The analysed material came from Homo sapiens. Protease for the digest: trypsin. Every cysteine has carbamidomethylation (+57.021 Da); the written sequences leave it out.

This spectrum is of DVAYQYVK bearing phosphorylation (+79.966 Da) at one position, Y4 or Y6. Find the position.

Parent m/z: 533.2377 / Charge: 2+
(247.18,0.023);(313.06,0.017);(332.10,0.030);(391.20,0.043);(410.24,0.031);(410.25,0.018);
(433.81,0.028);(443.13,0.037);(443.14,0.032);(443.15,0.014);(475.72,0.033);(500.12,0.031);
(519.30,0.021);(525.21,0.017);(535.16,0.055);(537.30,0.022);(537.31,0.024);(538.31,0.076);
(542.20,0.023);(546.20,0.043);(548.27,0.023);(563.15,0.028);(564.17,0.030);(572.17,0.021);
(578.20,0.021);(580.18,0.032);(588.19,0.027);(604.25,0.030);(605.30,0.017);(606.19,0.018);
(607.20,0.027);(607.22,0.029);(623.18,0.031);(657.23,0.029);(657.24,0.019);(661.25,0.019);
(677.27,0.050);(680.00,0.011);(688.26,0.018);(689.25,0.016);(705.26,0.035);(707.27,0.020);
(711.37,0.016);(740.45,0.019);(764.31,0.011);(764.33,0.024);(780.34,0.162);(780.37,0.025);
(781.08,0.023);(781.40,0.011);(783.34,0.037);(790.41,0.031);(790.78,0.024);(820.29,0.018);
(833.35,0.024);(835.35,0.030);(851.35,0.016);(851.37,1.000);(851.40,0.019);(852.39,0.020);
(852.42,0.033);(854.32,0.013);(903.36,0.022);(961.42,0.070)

The ion evidence from y_4 at 537.30 and b_5 at 657.23 matches a modified Y4 and not a modification on Y6. The modification is on Y4: DVAY[Phospho]QYVK.

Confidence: 0.99
Explained peaks: int. QYV (391.20); int. AY[Phospho]Q (443.13); y_7++ (475.72); int. Y[Phospho]QY (535.16); y_4 (537.30); int. VAY[Phospho]Q (542.20); int. AY[Phospho]QY (606.19); b_5 (657.23); y_5 (780.34); b_6 (820.29); y_6 (851.37)